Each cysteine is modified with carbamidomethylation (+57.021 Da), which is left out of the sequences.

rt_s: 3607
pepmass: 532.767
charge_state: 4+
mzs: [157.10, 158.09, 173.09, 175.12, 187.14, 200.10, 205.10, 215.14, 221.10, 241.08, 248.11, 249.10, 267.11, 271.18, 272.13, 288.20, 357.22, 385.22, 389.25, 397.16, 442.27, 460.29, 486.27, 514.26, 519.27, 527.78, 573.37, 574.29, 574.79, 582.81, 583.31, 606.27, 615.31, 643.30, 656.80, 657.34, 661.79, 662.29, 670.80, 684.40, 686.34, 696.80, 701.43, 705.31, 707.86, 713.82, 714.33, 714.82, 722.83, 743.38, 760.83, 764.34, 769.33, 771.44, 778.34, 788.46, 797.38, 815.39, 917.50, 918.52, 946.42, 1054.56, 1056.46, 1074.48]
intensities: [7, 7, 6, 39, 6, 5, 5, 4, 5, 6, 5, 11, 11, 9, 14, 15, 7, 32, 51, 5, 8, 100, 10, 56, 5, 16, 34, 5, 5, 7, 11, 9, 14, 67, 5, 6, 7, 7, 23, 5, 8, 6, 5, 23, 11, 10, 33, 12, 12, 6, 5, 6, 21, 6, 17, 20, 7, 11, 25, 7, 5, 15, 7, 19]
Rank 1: RDLEEATMQHESQIATLR - firm
Chemical formula: C87H146N28O32S
Calculated mass: 2127.0379 Da
Bond coverage: 16 of 17
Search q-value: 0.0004
Fragment matches:
y1: 175.12
y2: 288.20
y3: 389.25
y4: 460.29
y5: 573.37
y6: 701.43
y7: 788.46
y8: 917.50
y9: 1054.56
y9^2: 527.78
y12^2: 707.86
y13^2: 743.38
b2: 272.13
b3: 385.22
b4: 514.26
b5: 643.30
b6: 714.33
b7: 815.39
b8: 946.42
b9: 1074.48
b10^2: 606.27
b11^2: 670.80
b13^2: 778.34
y1-NH3: 158.09
y2-NH3: 271.18
y4-H2O: 442.27
y6-NH3: 684.40
y7-NH3: 771.44
y9-NH3^2: 519.27
y10-H2O^2: 582.81
b7-H2O: 797.38
b11-H2O^2: 661.79
b11-NH3^2: 662.29
b12-H2O^2: 705.31
b13-H2O^2: 769.33
a3: 357.22
a4: 486.27
a5: 615.31
a6: 686.34
int. AT: 173.09
int. TL-CO: 187.14
int. TL: 215.14
int. HE-H2O: 249.10
int. HE: 267.11
int. MQH: 397.16

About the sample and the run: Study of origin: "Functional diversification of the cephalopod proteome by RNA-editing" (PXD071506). The study's record names Homo sapiens and Doryteuthis pealeii. Digest: trypsin. Spectra were acquired by HCD fragmentation; the instrument was Orbitrap Exploris 480.